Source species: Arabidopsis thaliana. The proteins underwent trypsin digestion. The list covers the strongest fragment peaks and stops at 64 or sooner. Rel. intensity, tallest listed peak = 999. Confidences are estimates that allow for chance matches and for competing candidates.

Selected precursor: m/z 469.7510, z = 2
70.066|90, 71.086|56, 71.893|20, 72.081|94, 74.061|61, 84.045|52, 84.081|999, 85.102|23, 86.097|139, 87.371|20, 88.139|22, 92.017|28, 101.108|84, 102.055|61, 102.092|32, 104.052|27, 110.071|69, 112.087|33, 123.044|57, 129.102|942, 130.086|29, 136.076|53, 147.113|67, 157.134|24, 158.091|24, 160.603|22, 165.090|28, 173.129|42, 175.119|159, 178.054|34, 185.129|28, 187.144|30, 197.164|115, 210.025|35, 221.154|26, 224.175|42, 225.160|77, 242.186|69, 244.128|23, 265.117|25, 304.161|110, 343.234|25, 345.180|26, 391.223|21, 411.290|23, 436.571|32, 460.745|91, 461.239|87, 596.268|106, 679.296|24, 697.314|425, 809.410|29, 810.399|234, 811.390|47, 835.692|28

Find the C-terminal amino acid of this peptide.
Arginine [R].

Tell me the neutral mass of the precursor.
Subtract 1.00728 from the m/z and multiply the result by 2: 937.487 Da.

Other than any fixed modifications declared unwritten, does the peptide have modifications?
No modifications to list.

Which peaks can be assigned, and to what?
74.061 → imm(T)
84.045 → imm(E-H2O)
84.081 → imm(K-NH3)
86.097 → imm(L/I)
101.108 → a1
102.055 → imm(E)
112.087 → imm(R-NH3)
136.076 → imm(Y)
158.091 → y1-NH3
175.119 → y1
224.175 → b2-H2O
225.160 → b2-NH3
242.186 → b2
304.161 → y2
343.234 → b3
460.745 → parent-H2O 2+
461.239 → parent-NH3 2+
596.268 → y4
697.314 → y5
810.399 → y6

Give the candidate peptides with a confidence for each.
{"KLTYEER": 0.99}

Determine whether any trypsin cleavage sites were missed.
The missed-cleavage count is 1, with no cut after K1.

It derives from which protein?
Large ribosomal subunit protein uL18z (RPL5A, Q8LBI1), residues 270 to 276 (shared; other genes: 8).